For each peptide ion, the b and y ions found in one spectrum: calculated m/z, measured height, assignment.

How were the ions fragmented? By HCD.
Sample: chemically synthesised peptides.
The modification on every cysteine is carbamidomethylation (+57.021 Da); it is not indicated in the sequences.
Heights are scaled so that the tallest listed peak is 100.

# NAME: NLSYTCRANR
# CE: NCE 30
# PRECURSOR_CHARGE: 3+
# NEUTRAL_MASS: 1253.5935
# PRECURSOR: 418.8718
mz|RA (%)|ion
175.119|6|y1
228.134|5|b2
258.654|1|y4++
289.162|1|y2
315.166|1|b3
338.669|7|y5++
360.199|3|y3
389.193|18|y6++
470.725|23|y7++
514.241|100|y8++
570.783|10|y9++
739.308|1|b6
$$$$

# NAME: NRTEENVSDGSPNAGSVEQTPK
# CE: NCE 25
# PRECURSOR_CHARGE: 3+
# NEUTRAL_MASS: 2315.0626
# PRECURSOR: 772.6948
mz|RA (%)|ion
147.113|2|y1
244.166|12|y2
271.151|1|b2
345.213|4|y3
372.199|1|b3
372.667|4|b6++
422.201|8|b7++
465.717|4|b8++
473.272|3|y4
501.242|3|b4
523.231|4|b9++
551.742|10|b10++
564.288|100|y11++
595.258|10|b11++
602.314|9|y5
607.804|4|y12++
630.284|6|b5
636.315|1|y13++
643.784|2|b12++
693.828|1|y14++
700.805|2|b13++
701.383|7|y6
736.324|13|b14++
737.344|6|y15++
744.327|14|b6
764.835|3|b15++
788.415|8|y7
843.396|20|b7
845.436|31|y8
916.473|12|y9
930.428|5|b8
1030.516|7|y10
1045.454|8|b9
1102.476|6|b10
1127.569|32|y11
1189.508|40|b11
1271.623|3|y13
1473.682|2|y15
$$$$

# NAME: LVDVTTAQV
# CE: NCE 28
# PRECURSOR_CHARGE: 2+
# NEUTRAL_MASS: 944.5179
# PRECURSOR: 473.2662
mz|RA (%)|ion
118.086|100|y1
213.160|69|b2
246.145|50|y2
328.187|69|b3
427.255|41|b4
528.303|16|b5
700.388|15|b7
$$$$

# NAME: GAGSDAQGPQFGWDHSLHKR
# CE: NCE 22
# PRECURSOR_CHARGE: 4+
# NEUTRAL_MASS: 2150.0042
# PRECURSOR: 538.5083
mz|RA (%)|ion
129.066|37|b2
175.119|12|y1
185.124|9|y4+++
186.087|9|b3
273.119|7|b4
388.146|7|b5
428.220|17|y10+++
459.183|16|b6
503.257|51|y12+++
522.264|85|y13+++
539.781|14|y8++
564.950|31|y14+++
568.291|58|y9++
587.242|16|b7
588.629|21|y15+++
626.971|22|y16+++
641.826|60|y10++
655.982|16|y17+++
674.989|100|y18+++
705.855|10|y11++
754.381|38|y12++
782.892|69|y13++
846.921|15|y14++
$$$$

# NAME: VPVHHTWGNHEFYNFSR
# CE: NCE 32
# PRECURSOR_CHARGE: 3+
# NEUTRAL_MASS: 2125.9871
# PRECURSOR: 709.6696
mz|RA (%)|ion
175.119|22|y1
197.128|41|b2
262.151|7|y2
296.197|6|b3
409.219|5|y3
433.256|16|b4
523.262|22|y4
550.251|27|y8++
570.315|10|b5
583.286|17|b10++
607.273|5|y9++
635.784|9|y10++
647.807|18|b11++
686.326|40|y5
721.342|4|b12++
728.823|19|y11++
779.347|30|y12++
833.394|100|y6
847.877|50|y13++
916.406|34|y14++
962.437|61|y7
965.940|15|y15++
1014.467|13|y16++
1028.506|18|b9
1099.496|10|y8
1213.538|3|y9
1270.560|9|y10
1456.639|12|y11
1557.687|8|y12
$$$$

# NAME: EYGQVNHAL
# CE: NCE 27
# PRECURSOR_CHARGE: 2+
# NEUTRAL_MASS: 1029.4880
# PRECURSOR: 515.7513
mz|RA (%)|ion
132.102|7|y1
203.139|5|y2
293.113|17|b2
340.198|22|y3
341.188|5|y6++
369.698|9|y7++
450.204|1|b8++
451.230|8|y8++
454.241|67|y4
478.193|2|b4
553.309|90|y5
577.262|2|b5
681.368|10|y6
738.389|100|y7
828.363|2|b7
899.401|1|b8
901.453|5|y8
$$$$

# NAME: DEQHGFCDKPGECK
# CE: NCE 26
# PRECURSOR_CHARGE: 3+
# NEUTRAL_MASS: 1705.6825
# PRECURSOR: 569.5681
mz|RA (%)|ion
147.113|10|y1
245.077|19|b2
295.634|20|y5++
307.143|36|y2
359.681|17|y6++
373.135|9|b3
417.195|4|y7++
493.208|7|y4
495.175|3|b8++
497.210|5|y8++
510.194|15|b4
559.222|17|b9++
567.216|5|b5
590.260|100|y5
599.255|58|y10++
607.748|5|b10++
667.784|72|y11++
700.780|31|b12++
714.284|14|b6
718.355|7|y6
731.814|22|y12++
780.796|11|b13++
833.382|4|y7
874.315|11|b7
989.342|29|b8
1117.437|5|b9
$$$$

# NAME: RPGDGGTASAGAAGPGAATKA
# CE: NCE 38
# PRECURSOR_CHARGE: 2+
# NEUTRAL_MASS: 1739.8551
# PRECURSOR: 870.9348
mz|RA (%)|ion
218.150|54|y2
254.161|6|b2
311.183|3|b3
319.198|32|y3
390.235|20|y4
426.210|98|b4
435.707|3|b10++
461.272|8|y5
464.218|39|b11++
499.736|32|b12++
518.293|2|y6
535.255|18|b13++
540.253|2|b6
563.765|20|b14++
612.292|8|b15++
615.346|19|y7
640.803|11|b16++
641.300|11|b7
672.367|18|y8
676.321|5|b17++
712.337|10|b8
743.405|8|y9
799.369|13|b9
826.411|3|b20++
870.406|18|b10
927.428|27|b11
998.465|46|b12
1069.502|65|b13
1126.524|100|b14
1280.598|12|b16
1315.660|4|y17
1351.635|14|b17
1422.672|16|b18
1523.720|7|b19
$$$$

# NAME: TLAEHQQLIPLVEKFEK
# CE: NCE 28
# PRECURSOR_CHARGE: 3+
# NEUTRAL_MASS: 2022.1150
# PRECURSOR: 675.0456
mz|RA (%)|ion
147.113|4|y1
215.139|8|b2
286.176|1|b3
404.701|15|b7++
423.224|2|y3
446.761|1|y7++
461.243|26|b8++
495.287|66|y8++
517.785|4|b9++
551.319|4|y4
551.829|3|y9++
566.311|1|b10++
680.361|11|y5
779.430|13|y6
804.959|4|y13++
808.395|21|b7
892.514|6|y7
904.999|15|y15++
921.479|53|b8
961.541|1|y16++
989.567|100|y8
1034.563|27|b9
$$$$

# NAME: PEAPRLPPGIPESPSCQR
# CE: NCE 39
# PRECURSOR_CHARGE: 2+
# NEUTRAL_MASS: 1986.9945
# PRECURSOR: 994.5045
mz|RA (%)|ion
175.119|54|y1
227.103|50|b2
298.140|37|b3
303.178|13|y2
551.294|59|b5
647.293|18|y5
662.819|15|y12++
664.378|17|b6
734.325|45|y6
881.457|32|y16++
915.505|27|b9
960.420|37|y8
1028.589|23|b10
1130.526|17|y10
1227.579|22|y11
1254.684|25|b12
1324.631|100|y12
$$$$

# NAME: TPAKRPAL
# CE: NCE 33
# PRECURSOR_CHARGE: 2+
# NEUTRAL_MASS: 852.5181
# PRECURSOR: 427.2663
mz|RA (%)|ion
132.102|1|y1
199.108|8|b2
203.139|1|y2
270.145|2|b3
277.674|1|b5++
292.698|1|y5++
300.192|4|y3
326.200|1|b6++
328.216|5|y6++
361.719|4|b7++
376.742|100|y7++
398.240|1|b4
456.293|9|y4
554.341|1|b5
584.388|30|y5
655.425|63|y6
722.431|1|b7
752.478|14|y7
$$$$

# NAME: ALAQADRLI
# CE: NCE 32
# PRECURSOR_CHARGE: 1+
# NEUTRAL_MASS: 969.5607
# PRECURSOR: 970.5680
mz|RA (%)|ion
185.128|22|b2
256.166|14|b3
384.224|12|b4
401.287|100|y3
455.261|12|b5
516.314|5|y4
570.288|8|b6
587.351|7|y5
726.389|57|b7
786.447|5|y7
839.473|15|b8
$$$$